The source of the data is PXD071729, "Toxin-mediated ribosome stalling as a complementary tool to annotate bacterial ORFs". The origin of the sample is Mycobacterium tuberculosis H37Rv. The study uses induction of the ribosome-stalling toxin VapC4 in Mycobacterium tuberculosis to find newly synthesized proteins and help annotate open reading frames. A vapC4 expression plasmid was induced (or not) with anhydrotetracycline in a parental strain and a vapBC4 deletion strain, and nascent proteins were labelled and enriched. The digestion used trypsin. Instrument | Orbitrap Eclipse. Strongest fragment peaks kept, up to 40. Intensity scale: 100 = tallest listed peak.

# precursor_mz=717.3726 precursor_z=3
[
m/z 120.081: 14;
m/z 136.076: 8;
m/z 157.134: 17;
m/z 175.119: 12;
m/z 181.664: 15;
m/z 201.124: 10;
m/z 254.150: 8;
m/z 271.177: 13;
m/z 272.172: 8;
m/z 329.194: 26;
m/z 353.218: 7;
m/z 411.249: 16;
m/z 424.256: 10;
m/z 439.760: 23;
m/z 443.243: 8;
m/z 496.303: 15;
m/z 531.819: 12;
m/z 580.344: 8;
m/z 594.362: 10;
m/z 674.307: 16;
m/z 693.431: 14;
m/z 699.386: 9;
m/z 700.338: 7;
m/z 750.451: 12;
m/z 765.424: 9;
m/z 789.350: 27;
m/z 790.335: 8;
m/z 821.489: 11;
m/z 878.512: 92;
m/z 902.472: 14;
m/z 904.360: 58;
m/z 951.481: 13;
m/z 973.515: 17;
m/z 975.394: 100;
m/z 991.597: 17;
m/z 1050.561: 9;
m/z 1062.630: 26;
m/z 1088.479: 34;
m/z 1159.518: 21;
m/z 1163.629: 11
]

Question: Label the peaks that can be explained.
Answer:
175.12,y1
272.17,y2
329.19,y3
674.31,y6
904.36,y8
975.39,y9
1088.48,y10
1159.52,y11
353.22,b4
594.36,b7
693.43,b8
750.45,b9
821.49,b10
878.51,b11
991.60,b12
1062.63,b13
424.26,int(PAALA)

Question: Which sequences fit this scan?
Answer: IPAALAGVGAGLAIADDC[Carbamidomethyl]ANGPR (prob. 95%)